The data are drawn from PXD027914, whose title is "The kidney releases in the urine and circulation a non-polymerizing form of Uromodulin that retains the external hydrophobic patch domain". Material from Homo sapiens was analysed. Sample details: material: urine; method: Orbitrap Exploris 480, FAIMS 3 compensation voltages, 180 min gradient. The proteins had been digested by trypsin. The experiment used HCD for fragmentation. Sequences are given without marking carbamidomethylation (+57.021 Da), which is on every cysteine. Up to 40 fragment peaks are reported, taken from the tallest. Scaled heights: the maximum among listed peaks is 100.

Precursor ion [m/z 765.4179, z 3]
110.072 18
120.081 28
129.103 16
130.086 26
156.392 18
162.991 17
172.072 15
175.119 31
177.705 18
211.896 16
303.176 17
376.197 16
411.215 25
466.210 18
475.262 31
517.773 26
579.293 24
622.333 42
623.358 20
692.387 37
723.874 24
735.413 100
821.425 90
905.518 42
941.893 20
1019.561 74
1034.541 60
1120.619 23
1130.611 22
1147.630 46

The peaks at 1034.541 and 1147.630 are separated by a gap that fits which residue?
For a gap of 113.089, the match is leucine or isoleucine (L/I), with residue mass 113.084.

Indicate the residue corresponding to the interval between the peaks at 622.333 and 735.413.
The spacing of 113.080 matches leucine or isoleucine (L/I), whose residue mass is 113.084.

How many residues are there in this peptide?
Its length is 20 residues.

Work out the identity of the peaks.
- 175.119: y1
- 376.197: y3
- 475.262: y4
- 622.333: y5
- 735.413: y6
- 905.518: y8
- 1019.561: y9
- 466.210: b4
- 579.293: b5
- 692.387: b6
- 821.425: b7
- 411.215: b7²⁺
- 1034.541: b9
- 517.773: b9²⁺
- 1147.630: b10
- 723.874: b13²⁺
- 1130.611: b10-NH3
- 172.072: internal NG
- 110.072: H immonium
- 120.081: F immonium

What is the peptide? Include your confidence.
RHGDLLEVNLQNGILFVNSR
Conf.: 0.99